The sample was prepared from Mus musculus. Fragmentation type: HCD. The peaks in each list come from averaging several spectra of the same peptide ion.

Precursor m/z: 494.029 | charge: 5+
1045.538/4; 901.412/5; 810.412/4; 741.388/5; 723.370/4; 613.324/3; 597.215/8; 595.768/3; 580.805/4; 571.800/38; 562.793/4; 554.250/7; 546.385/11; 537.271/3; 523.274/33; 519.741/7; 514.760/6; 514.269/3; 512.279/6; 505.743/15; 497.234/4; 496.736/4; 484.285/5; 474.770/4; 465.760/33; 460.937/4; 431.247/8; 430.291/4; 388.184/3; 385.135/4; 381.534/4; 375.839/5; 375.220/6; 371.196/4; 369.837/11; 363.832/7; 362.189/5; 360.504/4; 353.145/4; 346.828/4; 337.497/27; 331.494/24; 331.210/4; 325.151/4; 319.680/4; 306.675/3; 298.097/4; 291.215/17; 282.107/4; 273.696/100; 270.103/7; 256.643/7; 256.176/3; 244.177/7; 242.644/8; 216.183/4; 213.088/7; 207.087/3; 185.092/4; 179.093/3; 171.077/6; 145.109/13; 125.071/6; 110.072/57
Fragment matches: 273.696 y(3)++; 110.072 H immonium; 571.800 y(9)-H3PO4++; 523.274 y(8)-H3PO4++; 465.760 y(7)-H3PO4++; 291.215 y(1)+; 505.743 y(7)-H2O++; 145.109 cleaved tag; 546.385 y(3)+; 431.247 y(6)++; 256.643 b(3)++; 519.741 b(7)++; 270.103 internal C[+57.0215]H-CO; 554.250 b(8)-H2O++; 213.088 internal PD; 244.177 b(1)+; 375.220 b(2)+; 512.279 b(3)+; 362.189 b(5)-H2O++; 901.412 b(6)+; 375.839 b(8)+++; 484.285 a(3)+; 741.388 b(5)+; 1045.538 y(8)-H3PO4+; 331.210 y(4)++; 346.828 b(7)+++; 298.097 internal C[+57.0215]H; 371.196 b(5)++; 385.135 internal C[+57.0215]HS; 430.291 y(2)-NH3+; 723.370 b(5)-H2O+; 216.183 a(1)+; 185.092 internal PD-CO; 256.176 internal VR; 613.324 b(4)+
Rank 1: [+144.1021]-VMHTQC[+57.0215]HSTPDS[+79.9663]AEDVRK[+144.1021] - fair or [+144.1021]-VMHTQC[+57.0215]HS[+79.9663]TPDSAEDVRK[+144.1021] - speculative or [+144.1021]-VMHTQC[+57.0215]HST[+79.9663]PDSAEDVRK[+144.1021] - speculative
These differ only in where the modification sits.
Species: Mus musculus